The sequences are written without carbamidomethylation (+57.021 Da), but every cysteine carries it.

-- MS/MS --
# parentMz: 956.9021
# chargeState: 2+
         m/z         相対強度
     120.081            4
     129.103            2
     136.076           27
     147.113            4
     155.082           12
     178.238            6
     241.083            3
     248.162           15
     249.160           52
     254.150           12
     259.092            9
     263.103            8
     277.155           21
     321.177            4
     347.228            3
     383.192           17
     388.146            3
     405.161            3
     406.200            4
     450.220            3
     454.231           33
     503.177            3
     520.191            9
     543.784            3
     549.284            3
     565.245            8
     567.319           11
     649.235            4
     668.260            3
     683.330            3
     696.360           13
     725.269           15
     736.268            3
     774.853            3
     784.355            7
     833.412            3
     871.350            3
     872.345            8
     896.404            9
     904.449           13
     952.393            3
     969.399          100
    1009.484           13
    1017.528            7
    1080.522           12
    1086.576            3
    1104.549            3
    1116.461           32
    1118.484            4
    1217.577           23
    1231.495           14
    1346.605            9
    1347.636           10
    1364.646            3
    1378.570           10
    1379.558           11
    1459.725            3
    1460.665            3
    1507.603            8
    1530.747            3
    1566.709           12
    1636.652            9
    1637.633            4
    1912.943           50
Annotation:
147.113: y1 +K
321.177: y3 +SS
450.220: y4 +E
565.245: y5 +D
725.269: y6 +C
872.345: y7 +F
969.399: y8 +P
1116.461: y9 +F
1231.495: y10 +D
1378.570: y11 +F
1507.603: y12 +E
1636.652: y13 +E
277.155: b2 +YI
406.200: b3 +E
129.103: y1-H2O
249.160: a2
241.083: internal EE-H2O
259.092: internal EE
263.103: internal FD
405.161: internal PFC
120.081: Imm-F
136.076: Imm-Y
Matches:
* YIEEFDFPFCDESSK	99%
Modified residues: only the fixed ones
Chemical formula: C87H117N17O30S
Intensity explained: 49%
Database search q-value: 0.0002
From protein: Cyclin-dependent kinase 9 (LOC113505617, A0A7E5WUI6)
Position in protein: 30-44

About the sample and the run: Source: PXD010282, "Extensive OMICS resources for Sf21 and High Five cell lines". Organisms in this study: Spodoptera frugiperda and Trichoplusia ni. The sample: strain: High Five; material: cells; extract: tryptic peptides, high pH reversed-phase prefractionated; method: MaxQuant Andromeda peak list, HCD FTMS. The proteins were cleaved with trypsin. Note that fragments of known charge are reported as if singly charged.